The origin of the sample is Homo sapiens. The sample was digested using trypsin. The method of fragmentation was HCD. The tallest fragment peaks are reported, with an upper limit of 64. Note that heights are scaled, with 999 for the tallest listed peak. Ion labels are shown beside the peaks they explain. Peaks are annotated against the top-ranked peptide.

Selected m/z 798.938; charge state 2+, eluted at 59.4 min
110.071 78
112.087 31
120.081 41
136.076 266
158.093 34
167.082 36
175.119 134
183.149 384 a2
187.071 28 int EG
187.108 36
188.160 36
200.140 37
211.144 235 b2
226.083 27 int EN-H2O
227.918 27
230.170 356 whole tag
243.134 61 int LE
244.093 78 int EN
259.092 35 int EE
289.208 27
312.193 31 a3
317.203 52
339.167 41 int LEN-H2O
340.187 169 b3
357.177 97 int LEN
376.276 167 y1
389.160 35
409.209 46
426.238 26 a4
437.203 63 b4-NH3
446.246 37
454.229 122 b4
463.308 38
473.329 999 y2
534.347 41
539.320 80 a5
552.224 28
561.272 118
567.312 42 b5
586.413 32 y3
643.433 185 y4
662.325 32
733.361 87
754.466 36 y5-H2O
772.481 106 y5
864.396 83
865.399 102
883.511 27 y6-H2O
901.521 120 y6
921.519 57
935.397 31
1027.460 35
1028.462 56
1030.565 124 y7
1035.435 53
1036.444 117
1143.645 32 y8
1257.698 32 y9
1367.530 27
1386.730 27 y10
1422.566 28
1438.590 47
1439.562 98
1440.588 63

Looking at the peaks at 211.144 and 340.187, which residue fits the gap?
Difference 129.043, in line with glutamate (E) (residue mass 129.043).

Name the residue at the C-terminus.
Lysine, i.e. K.

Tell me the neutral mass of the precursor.
The m/z less the proton mass (1.00728), all multiplied by 2, is 1595.861 Da.

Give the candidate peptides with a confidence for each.
  PLENLEEEGLPK[+229.1629] - 0.99

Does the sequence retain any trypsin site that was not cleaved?
It has none.

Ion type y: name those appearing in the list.
y1, y2, y3, y4, y5, y6, y7, y8, y9 and y10.

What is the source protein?
26S proteasome non-ATPase regulatory subunit 6 (PSMD6, Q15008), residues 2 to 13.